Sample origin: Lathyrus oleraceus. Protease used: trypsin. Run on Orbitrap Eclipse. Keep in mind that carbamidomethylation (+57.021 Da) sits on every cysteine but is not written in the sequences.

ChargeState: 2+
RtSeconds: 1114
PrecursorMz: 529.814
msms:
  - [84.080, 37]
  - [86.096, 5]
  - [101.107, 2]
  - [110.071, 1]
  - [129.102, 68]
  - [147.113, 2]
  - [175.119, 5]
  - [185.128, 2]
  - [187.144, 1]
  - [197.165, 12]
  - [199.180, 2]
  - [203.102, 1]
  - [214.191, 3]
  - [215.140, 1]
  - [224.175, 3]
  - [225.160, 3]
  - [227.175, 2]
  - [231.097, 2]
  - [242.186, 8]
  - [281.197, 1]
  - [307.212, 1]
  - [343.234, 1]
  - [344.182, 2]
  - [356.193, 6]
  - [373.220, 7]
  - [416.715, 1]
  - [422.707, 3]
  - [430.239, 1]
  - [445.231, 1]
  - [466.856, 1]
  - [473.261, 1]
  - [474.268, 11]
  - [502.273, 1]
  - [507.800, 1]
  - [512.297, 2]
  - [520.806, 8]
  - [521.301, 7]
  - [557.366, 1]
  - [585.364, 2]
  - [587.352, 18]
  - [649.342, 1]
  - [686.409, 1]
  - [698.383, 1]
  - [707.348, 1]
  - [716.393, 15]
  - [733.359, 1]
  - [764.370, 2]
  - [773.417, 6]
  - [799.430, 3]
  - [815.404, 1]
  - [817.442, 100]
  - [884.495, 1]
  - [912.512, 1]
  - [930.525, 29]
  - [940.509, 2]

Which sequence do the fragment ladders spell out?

Precursor record: m/z 529.814 | charge 2+ | neutral mass 1057.613 Da.

The y ions, taken from the C-terminus, build up from water plus a proton (19.018):
y1 175.119: +156.101 = R
y3 373.220: +198.101 = perhaps P + T (order unknown)
y4 474.268: +101.048 = T
y5 587.352: +113.084 = L/I
y6 716.393: +129.041 = E
y7 817.442: +101.049 = T
y8 930.525: +113.083 = L/I
From the end of the y ladder to the whole peptide (MH+): 128.10 = K

Reading from the N-terminal end, the b series starts at a proton (1.007):
b2 242.186: +241.179 = perhaps K + L/I (order unknown)
b3 343.234: +101.048 = T
b5 585.364: +242.130 = perhaps E + L/I, or K + N (order unknown)
b6 686.409: +101.045 = T
How far from the last b ion to MH+ minus water? 354.20 = a gap of unknown composition

Partial sequence: KLTELT<198.101>R. Any L could be I.

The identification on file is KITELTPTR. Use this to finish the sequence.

198.101: PT, 198.100 by calculation
The whole peptide comes to 1057.613 Da, against 1057.613 measured.

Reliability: 0.99
Identified fragments: 817.442 -> y7 | 84.080 -> imm. K-NH3 | 930.525 -> y8 | 587.352 -> y5 | 716.393 -> y6 | 474.268 -> y4 | 520.806 -> prec-H2O²⁺ | 242.186 -> b2 | 373.220 -> y3 | 521.301 -> prec-NH3²⁺ | 356.193 -> y3-NH3 | 175.119 -> y1 | 86.096 -> imm. L/I | 214.191 -> a2 | 224.175 -> b2-H2O | 799.430 -> y7-H2O | 225.160 -> b2-NH3 | 101.107 -> a1 | 231.097 -> internal TE | 585.364 -> b5 | 344.182 -> internal ITE | 343.234 -> b3 | 557.366 -> a5 | 445.231 -> internal TELT | 187.144 -> internal IT-CO | 698.383 -> y6-H2O | 686.409 -> b6 | 912.512 -> y8-H2O | 215.140 -> internal IT | 203.102 -> internal TE-CO